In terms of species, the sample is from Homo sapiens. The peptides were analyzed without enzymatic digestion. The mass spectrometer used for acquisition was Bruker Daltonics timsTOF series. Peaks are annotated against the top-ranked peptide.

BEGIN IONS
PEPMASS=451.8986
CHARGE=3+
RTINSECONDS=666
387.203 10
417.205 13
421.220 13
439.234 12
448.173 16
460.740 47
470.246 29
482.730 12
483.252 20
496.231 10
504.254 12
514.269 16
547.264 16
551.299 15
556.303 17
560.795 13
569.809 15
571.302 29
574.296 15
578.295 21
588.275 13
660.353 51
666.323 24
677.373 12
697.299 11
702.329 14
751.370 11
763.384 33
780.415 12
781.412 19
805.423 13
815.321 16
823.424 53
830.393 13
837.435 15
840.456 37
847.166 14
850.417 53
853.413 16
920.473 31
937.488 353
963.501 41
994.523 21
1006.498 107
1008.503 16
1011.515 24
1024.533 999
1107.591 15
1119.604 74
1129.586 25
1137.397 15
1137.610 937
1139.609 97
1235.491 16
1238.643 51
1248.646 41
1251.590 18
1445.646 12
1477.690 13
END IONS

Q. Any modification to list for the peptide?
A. Negative.

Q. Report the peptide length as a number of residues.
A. 11 residues long.

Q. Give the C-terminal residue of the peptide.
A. R = arginine.

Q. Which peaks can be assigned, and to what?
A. 677.373 y5, 840.456 y6 +Y, 937.488 y7 +P, 1024.533 y8 +S, 1137.610 y9 +I, 1238.643 y10 +T, 417.205 b4, 514.269 b5 +P, 920.473 b8 +YSR, 460.740 b8++, 660.353 y5-NH3, 823.424 y6-NH3, 1006.498 y8-H2O, 504.254 y8-NH3++, 1119.604 y9-H2O, 560.795 y9-NH3++, 496.231 b5-H2O, 763.384 int. PYSRMK

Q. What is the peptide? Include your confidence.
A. DTISPYSRMKR
Certainty: 0.99